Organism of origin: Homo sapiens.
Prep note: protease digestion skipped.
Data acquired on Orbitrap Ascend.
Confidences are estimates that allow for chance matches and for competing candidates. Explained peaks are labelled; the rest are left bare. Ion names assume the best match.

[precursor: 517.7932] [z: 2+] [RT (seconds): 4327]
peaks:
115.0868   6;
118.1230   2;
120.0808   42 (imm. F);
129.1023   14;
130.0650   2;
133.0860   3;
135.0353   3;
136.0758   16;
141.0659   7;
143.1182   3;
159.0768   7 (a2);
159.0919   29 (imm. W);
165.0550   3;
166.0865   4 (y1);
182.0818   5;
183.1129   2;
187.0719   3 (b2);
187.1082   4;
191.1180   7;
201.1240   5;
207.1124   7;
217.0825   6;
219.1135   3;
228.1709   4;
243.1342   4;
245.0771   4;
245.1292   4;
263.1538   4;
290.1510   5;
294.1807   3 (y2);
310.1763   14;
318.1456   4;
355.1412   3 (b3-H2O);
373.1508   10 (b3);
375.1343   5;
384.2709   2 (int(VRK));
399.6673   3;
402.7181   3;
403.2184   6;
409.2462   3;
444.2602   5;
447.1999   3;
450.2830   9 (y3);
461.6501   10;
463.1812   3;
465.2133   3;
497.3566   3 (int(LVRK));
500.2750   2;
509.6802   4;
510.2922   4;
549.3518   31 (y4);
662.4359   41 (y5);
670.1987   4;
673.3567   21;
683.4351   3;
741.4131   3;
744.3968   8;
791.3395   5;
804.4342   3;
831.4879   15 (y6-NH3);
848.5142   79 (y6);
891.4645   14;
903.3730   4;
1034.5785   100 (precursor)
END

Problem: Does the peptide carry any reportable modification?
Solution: None.

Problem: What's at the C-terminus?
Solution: Phenylalanine (F)

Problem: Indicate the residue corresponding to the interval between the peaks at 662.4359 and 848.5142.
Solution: The gap is 186.0783, which matches tryptophan (W), residue mass 186.0793.

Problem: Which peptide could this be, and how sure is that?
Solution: GEWLVRKF [firm]
Probable co-eluting peptide: AAFAYTVKY (2+, m/z 517.27): y1 182.08, b3 290.15, y2 310.18, y3 409.25, y4 510.29, y5 673.36, y6 744.40, y7 891.46